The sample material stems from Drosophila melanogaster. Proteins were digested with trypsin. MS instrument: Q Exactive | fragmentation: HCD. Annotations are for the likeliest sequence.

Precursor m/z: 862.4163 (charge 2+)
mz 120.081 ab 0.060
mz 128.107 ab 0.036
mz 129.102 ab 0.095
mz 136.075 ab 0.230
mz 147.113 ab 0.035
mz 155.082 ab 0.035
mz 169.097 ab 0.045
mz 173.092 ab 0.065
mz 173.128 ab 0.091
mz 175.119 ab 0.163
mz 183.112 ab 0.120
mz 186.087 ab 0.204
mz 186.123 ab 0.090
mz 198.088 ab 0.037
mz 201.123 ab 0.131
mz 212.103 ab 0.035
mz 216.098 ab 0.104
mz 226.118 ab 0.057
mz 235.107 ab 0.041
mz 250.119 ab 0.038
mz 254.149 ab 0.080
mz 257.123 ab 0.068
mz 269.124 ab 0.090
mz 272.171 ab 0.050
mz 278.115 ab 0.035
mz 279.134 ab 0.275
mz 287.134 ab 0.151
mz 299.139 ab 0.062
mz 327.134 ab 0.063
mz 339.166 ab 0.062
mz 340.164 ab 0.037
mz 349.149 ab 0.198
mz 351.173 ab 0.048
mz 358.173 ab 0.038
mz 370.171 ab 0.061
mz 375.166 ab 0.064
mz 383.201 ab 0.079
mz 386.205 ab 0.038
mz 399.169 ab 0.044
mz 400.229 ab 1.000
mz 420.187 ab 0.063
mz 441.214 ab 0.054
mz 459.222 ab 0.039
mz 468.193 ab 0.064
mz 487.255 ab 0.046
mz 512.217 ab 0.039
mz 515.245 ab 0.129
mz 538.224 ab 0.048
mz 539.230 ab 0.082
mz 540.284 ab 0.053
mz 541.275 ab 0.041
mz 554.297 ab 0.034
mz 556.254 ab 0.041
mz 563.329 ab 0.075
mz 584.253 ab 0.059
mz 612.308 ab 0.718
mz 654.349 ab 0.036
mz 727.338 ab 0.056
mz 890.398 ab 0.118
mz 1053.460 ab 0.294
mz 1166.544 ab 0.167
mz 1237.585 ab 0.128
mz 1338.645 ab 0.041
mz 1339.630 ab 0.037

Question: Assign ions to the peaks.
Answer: 136.075 (imm Y) | 155.082 (TA-H2O internal) | 173.092 (TA internal) | 173.128 (a2) | 175.119 (y1) | 183.112 (b2-H2O) | 186.087 (AN internal) | 198.088 (NT-H2O internal) | 201.123 (b2) | 216.098 (NT internal) | 226.118 (PQ internal) | 254.149 (b3-H2O) | 269.124 (TAN-H2O internal) | 287.134 (TAN internal) | 299.139 (YY-CO internal) | 327.134 (YY internal) | 358.173 (ANTA internal) | 383.201 (y3-NH3) | 386.205 (b4) | 400.229 (y3) | 487.255 (b5) | 612.308 (y5) | 654.349 (b7-NH3) | 727.338 (y6) | 890.398 (y7) | 1053.460 (y8) | 1166.544 (y9) | 1237.585 (y10)

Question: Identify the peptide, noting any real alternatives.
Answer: VTANTAIYYDPDPQR
Confidence: firm, 99%